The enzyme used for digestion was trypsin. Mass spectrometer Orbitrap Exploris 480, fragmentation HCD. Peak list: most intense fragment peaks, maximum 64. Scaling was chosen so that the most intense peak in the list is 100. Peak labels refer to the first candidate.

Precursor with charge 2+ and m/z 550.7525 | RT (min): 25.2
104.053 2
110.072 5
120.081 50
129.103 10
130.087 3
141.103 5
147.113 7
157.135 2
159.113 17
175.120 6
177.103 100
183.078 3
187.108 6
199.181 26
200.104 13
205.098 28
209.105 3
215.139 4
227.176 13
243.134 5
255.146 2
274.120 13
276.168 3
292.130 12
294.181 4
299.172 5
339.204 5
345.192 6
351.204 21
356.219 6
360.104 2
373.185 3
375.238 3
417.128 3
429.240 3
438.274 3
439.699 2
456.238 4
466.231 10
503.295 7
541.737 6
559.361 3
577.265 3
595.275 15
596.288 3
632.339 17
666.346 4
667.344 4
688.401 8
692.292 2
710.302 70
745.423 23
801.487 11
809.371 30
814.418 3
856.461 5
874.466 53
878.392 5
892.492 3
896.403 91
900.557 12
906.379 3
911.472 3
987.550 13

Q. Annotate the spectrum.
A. a2 177.103 | y8 896.403 | y6 710.302 | Imm-F 120.081 | y7 809.371 | b2 205.098 | y3 351.204 | internal SV-CO 159.113 | y5 595.275 | b3-H2O 274.120 | b3 292.130 | y4 466.231 | y1-H2O 129.103 | y1 147.113 | internal SV 187.108 | y8-H2O 878.392 | y2 294.181 | internal DEDG 417.128 | y5-H2O 577.265 | b4-H2O 373.185 | y1-NH3 130.087 | y6-H2O 692.292 | internal DED 360.104 | y8-H2O(2+) 439.699

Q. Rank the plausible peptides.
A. GFSVDEDGFK - 0.99
Probable second peptide in the scan: ILEIEQVTR, 2+, precursor 550.82. Ions: y1 175.120 | b2 227.176 | y2 276.168 | b3 356.219 | y3 375.238 | y4 503.295 | y5 632.339 | y6 745.423 | y7 874.466 | y8 987.550